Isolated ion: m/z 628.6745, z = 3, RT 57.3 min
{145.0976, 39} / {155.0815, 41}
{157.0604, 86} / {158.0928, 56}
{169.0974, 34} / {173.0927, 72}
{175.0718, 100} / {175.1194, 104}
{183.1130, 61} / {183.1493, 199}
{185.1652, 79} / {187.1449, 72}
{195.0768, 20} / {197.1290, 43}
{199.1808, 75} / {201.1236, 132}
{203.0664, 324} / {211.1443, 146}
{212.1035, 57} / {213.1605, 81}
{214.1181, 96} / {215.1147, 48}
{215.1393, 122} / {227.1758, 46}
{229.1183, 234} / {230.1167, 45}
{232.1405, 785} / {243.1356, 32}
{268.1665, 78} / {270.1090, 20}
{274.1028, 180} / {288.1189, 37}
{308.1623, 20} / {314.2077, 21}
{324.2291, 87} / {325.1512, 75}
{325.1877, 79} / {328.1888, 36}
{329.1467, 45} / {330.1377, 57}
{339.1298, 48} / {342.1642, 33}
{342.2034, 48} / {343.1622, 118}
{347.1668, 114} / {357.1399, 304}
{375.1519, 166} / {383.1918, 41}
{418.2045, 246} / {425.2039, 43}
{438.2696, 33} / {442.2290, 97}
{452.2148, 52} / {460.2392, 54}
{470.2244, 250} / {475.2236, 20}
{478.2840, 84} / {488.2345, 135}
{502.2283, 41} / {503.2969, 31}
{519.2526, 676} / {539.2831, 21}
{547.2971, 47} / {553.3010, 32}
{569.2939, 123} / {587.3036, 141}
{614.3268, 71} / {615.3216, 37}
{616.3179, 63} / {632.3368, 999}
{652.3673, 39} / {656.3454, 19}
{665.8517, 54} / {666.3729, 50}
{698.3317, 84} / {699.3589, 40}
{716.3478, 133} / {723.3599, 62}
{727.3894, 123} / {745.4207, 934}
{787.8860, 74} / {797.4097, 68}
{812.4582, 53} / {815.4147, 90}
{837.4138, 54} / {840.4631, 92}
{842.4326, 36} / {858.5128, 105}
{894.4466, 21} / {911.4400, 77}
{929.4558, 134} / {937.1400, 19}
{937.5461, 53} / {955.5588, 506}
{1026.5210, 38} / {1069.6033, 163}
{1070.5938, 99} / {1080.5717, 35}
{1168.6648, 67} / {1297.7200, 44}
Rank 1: SDATLVEVNPLILTADGR [confident]
Modified residues: none | Share of listed intensity explained: 85% | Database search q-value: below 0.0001 | Taxon: Frankia alni | Observed mass: 1883.002 Da | Order not shown by the fragments: S1-D2
Matched peaks: 175.1194 [y1]; 232.1405 [y2]; 347.1668 [y3]; 418.2045 [y4]; 519.2526 [y5]; 632.3368 [y6]; 745.4207 [y7]; 858.5128 [y8]; 955.5588 [y9]; 478.2840 [y9++]; 1069.6033 [y10]; 1168.6648 [y11]; 1297.7200 [y12]; 203.0664 [b2]; 274.1028 [b3]; 375.1519 [b4]; 488.2345 [b5]; 587.3036 [b6]; 716.3478 [b7]; 815.4147 [b8]; 929.4558 [b9]; 1026.5210 [b10]; 158.0928 [y1-NH3]; 215.1147 [y2-NH3]; 330.1377 [y3-NH3]; 502.2283 [y5-NH3]; 614.3268 [y6-H2O]; 308.1623 [y6-NH3++]; 937.5461 [y9-H2O]; 357.1399 [b4-H2O]; 470.2244 [b5-H2O]; 569.2939 [b6-H2O]; 698.3317 [b7-H2O]; 797.4097 [b8-H2O]; 911.4400 [b9-H2O]; 175.0718 [a2]; 460.2392 [a5]; 145.0976 [int(AT-CO)]; 155.0815 [int(AT-H2O)]; 173.0927 [int(AT)]; 183.1493 [int(PL-CO)]; 185.1652 [int(LV-CO)]; 187.1449 [int(TL-CO)]; 197.1290 [int(TL-H2O)]; 199.1808 [int(LI-CO)]; 201.1236 [int(VE-CO)]; 211.1443 [int(PL)]; 212.1035 [int(NP)]; 213.1605 [int(LV)]; 214.1181 [int(VN)]; 215.1393 [int(TL)]; 227.1758 [int(LI)]; 229.1183 [int(VE)]; 270.1090 [int(DAT-H2O)]; 288.1189 [int(DAT)]; 314.2077 [int(TLV)]; 324.2291 [int(PLI)]; 325.1512 [int(EVN-H2O)]; 325.1877 [int(NPL)]; 328.1888 [int(VEV)]; 342.2034 [int(LVE)]; 343.1622 [int(EVN)]; 438.2696 [int(NPLI)]; 442.2290 [int(VEVN)]

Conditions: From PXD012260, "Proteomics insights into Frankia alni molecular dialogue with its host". The sample was sourced from Frankia alni ACN14a. Sample details: strain: ACN14a. Digestion: trypsin. Data were collected on Q Exactive.